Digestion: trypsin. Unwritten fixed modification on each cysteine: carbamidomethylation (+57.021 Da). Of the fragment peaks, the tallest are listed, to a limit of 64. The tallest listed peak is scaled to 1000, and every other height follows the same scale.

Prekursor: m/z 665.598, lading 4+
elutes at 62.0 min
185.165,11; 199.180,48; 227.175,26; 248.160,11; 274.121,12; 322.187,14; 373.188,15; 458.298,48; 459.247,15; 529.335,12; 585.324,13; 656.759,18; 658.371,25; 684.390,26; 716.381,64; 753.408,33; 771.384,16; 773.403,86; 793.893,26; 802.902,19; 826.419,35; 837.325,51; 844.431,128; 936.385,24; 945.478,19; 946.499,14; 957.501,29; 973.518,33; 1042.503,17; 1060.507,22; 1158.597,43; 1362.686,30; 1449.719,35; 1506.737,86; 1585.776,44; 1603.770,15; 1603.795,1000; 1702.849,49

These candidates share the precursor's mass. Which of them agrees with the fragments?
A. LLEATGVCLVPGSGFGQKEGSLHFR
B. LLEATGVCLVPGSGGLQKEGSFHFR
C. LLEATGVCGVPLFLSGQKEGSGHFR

A (LLEATGVCLVPGSGFGQKEGSLHFR). Ion types: b and y; matched: 14 for A, 12 for B and 7 for C.

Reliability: almost certain, 99%
Explained peaks: 1603.795 is y15, 1506.737 is y14, 716.381 is y6, 1702.849 is y16, 199.180 is a2, 1585.776 is y15-H2O, 1158.597 is y10, 1449.719 is y13, 826.419 is b8-H2O, 973.518 is y8, 1362.686 is y12, 957.501 is b9, 227.175 is b2, 793.893 is y15-NH3^2+, 684.390 is b7, 373.188 is VCL internal, 459.247 is y3, 322.187 is y2, 585.324 is b6, 274.121 is CL internal